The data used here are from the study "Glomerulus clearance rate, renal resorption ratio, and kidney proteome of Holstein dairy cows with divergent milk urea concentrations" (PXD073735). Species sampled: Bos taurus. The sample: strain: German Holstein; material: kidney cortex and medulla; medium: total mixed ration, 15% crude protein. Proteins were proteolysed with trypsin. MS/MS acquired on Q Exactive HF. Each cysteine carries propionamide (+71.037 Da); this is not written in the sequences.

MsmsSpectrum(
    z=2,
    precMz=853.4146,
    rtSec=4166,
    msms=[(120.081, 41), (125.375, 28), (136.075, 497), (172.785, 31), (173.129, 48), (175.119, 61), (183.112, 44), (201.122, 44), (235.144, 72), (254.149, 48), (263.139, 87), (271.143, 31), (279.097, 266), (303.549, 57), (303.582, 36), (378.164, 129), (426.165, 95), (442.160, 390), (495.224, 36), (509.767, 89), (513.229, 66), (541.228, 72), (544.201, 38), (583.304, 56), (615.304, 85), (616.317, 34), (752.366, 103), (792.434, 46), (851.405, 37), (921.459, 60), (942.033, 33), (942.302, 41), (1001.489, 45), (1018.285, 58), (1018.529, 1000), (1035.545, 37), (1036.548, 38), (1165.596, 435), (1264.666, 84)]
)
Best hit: YDYVFPENGLVAYR
Confidence: fairly high
Mods: none; Calculated monoisotopic mass: 1704.8148 Da; Error: -0.1 ppm; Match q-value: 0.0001; Protein: Phosphomannomutase 2 (PMM2, Q3SZJ9); Organism: Bos taurus; Residues the ladder does not order: Y1-D2, P6-E7, N8-Y13
Marked peaks: {"immonium F": 120.081, "immonium Y": 136.075, "y1": 175.119, "internal YV-CO": 235.144, "internal YV": 263.139, "b2": 279.097, "internal DYV": 378.164, "b3": 442.160, "y9 2+": 509.767, "b4": 541.228, "y10 2+": 583.304, "y7": 792.434, "y9": 1018.529, "y10": 1165.596, "y11": 1264.666}